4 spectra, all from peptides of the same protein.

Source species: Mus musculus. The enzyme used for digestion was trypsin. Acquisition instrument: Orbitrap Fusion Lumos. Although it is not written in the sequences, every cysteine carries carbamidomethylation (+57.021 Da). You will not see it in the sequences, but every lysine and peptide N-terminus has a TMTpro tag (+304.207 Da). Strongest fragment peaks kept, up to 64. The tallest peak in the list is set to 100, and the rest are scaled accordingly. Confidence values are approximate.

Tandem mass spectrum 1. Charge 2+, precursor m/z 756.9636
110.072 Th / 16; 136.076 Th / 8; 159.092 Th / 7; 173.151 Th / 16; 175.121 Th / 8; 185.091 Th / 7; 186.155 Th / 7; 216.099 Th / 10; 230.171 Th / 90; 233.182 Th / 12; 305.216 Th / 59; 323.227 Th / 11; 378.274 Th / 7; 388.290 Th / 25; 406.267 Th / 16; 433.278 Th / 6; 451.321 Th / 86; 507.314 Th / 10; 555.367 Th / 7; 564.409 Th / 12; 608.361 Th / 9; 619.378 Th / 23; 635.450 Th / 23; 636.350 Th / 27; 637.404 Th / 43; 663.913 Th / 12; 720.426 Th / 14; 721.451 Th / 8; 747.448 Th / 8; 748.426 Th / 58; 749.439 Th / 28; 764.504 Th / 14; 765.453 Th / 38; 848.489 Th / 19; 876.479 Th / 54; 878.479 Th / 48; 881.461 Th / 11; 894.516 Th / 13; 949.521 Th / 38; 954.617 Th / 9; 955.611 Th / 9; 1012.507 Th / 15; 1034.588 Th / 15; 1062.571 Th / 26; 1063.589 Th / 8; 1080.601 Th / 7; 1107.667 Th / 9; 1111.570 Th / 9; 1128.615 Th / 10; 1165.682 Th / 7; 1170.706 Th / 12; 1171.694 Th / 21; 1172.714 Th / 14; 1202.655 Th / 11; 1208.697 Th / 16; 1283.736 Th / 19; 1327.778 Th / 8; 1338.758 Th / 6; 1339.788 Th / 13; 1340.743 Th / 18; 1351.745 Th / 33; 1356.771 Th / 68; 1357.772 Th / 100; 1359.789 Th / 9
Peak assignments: 305.22 whole tag, 378.27 a1, 406.27 b1, 451.32 y1, 507.31 b2, 564.41 y2, 608.36 a3, 635.45 y3, 636.35 b3, 721.45 a4, 747.45 y4-NH3, 749.44 b4, 878.48 b5, 949.52 b6, 1107.67 y7
Interpretation: TTELEALK (prob. 99%)

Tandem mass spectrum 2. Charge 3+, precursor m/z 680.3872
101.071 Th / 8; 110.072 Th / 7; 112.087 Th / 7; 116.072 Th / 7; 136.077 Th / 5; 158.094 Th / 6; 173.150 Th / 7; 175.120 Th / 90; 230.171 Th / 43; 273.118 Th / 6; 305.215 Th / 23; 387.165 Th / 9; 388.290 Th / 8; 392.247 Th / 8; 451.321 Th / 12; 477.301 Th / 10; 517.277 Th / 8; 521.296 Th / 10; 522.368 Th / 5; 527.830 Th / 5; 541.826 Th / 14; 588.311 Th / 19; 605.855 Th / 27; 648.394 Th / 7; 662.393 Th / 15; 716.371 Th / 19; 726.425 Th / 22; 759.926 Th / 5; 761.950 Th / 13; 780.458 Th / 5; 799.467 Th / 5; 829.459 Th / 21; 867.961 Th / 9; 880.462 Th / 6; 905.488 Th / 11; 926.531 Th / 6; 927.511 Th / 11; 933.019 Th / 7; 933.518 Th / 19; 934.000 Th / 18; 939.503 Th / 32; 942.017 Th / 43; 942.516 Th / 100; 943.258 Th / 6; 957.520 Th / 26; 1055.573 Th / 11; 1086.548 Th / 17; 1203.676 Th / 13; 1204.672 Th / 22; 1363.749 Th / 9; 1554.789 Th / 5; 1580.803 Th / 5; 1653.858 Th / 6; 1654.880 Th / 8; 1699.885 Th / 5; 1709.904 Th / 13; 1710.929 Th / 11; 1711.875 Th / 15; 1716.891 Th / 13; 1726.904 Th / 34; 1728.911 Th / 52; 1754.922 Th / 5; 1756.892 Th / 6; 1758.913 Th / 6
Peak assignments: 101.07 imm. Q, 112.09 imm. R-NH3, 158.09 y1-NH3, 175.12 y1, 273.12 y2-NH3, 305.22 whole tag, 387.17 y3-NH3, 392.25 b1, 477.30 b3++, 517.28 y4, 521.30 b2, 541.83 b4++, 588.31 y5, 605.86 b5++, 662.39 b6++, 716.37 y6, 726.43 b7++, 759.93 y10++, 761.95 b8++, 829.46 y7, 933.02 b11++, 939.50 y8-H2O, 957.52 y8, 1086.55 y9
Interpretation: SEKEQLQALNDR (prob. 99%)

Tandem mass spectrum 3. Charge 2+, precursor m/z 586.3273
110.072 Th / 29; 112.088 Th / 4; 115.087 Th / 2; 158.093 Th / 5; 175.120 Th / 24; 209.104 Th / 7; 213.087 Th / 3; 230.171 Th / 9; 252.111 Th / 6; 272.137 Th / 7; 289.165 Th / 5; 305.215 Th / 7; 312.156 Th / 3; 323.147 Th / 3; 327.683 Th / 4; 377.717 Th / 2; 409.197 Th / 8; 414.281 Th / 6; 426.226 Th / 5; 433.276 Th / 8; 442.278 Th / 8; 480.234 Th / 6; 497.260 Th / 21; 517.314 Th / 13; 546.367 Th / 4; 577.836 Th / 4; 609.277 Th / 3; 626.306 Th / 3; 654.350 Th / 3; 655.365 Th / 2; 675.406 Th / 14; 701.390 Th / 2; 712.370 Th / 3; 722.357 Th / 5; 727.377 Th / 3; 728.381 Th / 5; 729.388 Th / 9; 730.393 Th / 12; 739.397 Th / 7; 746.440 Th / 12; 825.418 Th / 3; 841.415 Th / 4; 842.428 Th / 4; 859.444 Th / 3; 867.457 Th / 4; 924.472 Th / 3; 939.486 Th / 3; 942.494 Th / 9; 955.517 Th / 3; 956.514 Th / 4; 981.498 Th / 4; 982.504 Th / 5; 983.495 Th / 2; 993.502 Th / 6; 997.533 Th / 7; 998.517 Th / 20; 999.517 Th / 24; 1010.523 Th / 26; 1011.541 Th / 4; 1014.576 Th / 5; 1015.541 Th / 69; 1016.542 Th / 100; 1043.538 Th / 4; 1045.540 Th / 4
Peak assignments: 110.07 imm. H, 112.09 imm. R-NH3, 158.09 y1-NH3, 175.12 y1, 272.14 y2-NH3, 289.17 y2, 305.22 whole tag, 323.15 internal-AHN, 409.20 y3-NH3, 426.23 y3, 433.28 b1, 480.23 y4-NH3, 497.26 y4, 546.37 b2, 609.28 y5-NH3, 626.31 y5, 675.41 b3, 722.36 y6-NH3, 739.40 y6, 746.44 b4, 997.53 b6
Interpretation: QLEAHNR (prob. 90%)

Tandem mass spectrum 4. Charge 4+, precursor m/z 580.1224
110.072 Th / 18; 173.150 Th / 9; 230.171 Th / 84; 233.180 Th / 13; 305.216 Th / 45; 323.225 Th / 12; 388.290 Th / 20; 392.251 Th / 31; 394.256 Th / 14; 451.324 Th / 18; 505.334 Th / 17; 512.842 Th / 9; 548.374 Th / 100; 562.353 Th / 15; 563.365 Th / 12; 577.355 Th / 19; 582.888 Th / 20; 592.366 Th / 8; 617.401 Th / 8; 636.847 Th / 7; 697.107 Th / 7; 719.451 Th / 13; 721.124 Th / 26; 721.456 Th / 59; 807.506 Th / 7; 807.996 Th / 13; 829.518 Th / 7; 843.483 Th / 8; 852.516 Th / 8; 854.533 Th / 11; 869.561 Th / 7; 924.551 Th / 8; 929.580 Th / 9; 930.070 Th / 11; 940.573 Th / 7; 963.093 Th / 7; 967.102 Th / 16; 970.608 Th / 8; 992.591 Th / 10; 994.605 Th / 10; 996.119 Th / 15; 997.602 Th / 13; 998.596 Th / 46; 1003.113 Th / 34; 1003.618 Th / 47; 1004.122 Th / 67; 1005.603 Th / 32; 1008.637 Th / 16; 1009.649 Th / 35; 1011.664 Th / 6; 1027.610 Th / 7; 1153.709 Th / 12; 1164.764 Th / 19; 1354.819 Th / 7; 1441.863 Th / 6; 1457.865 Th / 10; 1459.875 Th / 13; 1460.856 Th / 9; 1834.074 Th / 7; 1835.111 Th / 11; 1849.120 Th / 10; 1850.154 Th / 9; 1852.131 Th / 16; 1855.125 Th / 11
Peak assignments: 305.22 whole tag, 392.25 b1, 451.32 y1, 505.33 b2, 512.84 b4++, 548.37 y2, 577.36 b5++, 582.89 y5++, 592.37 b3, 617.40 internal-PSK, 1153.71 b5, 1164.76 y5, 1849.12 b9-H2O, 1850.15 b9-NH3
Interpretation: SLSKEPSKPK (prob. 99%)

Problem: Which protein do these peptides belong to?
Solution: Neurofilament heavy polypeptide (Nefh, P19246).

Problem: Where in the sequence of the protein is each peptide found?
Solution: SEKEQLQALNDR (94-105), QLEAHNR (115-121), TTELEALK (327-334), SLSKEPSKPK (1050-1059).

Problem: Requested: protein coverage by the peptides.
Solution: Coverage: 37 of 1090 residues, 3%.